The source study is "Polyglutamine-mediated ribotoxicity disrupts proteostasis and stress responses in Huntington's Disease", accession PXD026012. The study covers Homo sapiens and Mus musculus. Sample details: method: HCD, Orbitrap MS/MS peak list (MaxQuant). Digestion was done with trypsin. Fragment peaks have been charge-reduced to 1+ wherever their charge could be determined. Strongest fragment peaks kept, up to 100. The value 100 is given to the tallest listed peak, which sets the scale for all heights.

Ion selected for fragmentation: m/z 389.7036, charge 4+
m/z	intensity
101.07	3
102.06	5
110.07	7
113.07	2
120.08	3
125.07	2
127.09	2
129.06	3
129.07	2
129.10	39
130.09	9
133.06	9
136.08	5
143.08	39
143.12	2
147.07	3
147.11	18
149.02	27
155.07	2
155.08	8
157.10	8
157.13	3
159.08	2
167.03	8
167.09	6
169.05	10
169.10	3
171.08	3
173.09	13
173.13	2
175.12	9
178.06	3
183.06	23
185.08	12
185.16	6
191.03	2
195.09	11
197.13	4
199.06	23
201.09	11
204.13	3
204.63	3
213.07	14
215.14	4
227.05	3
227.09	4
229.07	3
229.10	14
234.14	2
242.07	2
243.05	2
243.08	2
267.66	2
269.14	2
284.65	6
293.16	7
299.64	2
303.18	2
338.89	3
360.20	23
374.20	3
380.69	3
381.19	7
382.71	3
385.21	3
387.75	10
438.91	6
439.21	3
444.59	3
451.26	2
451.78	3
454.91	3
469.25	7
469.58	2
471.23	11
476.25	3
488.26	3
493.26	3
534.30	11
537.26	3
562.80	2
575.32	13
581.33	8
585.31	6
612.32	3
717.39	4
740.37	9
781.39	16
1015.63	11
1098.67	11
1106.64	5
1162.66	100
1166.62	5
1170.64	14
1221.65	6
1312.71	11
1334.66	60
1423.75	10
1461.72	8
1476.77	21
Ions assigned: {"360.20": "y3", "471.23": "y4-NH3", "1312.71": "y12", "1423.75": "y13-NH3", "175.12": "y1", "293.16": "y5++", "585.31": "y5", "284.65": "y5-NH3++", "101.07": "immonium Q", "488.26": "y4", "303.18": "y2"}
First choice: DQDGGRKLTPQGQR
Confidence: 0.90
Alternatives: none close
Mods: none; Molecular formula: C62H106N24O23; Monoisotopic mass: 1554.7863 Da; Error: -0.6 ppm; Share of listed intensity explained: 10%; Cleavages seen: 6 of 13; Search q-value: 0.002; Observed mass: 1554.785 Da; Order not fixed by the main ion series: D1-Q2, D3-T9